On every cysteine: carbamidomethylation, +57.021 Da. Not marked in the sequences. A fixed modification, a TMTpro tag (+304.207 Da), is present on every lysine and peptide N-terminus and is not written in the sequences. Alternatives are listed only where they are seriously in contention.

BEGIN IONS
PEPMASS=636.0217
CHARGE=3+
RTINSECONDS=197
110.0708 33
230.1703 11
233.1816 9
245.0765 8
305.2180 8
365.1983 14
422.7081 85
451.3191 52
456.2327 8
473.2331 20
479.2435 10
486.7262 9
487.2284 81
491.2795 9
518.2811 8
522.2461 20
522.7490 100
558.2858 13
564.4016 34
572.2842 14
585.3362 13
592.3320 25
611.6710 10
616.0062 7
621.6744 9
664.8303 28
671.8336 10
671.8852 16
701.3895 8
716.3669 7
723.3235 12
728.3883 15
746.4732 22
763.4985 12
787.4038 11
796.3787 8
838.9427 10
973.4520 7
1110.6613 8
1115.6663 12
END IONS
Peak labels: 451.3191: y1, 564.4016: y2, 763.4985: y4, 491.2795: b2, 592.3320: b3, 365.1983: b4++, 422.7081: b5++, 973.4520: b6, 487.2284: b6++, 522.7490: b7++, 572.2842: b8++, 671.8336: b10++, 746.4732: y4-NH3, 245.0765: int DE, 110.0708: immonium H
Match: DATHDEAVQALK (99%)
Elemental formula: C70[13C]14H138N18[15N]4O27
Intensity explained: 64%
Bonds covered: 9 of 11
Order not fixed by the main ion series: D1-A2, Q9-A10

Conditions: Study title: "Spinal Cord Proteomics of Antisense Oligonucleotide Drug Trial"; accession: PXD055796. Species: Homo sapiens. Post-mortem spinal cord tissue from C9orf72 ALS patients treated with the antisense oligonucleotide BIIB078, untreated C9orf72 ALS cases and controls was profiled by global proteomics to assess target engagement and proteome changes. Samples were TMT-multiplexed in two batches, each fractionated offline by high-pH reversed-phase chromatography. Enzyme: trypsin. The fragmentation method was HCD, and the measurements were made on Orbitrap Astral.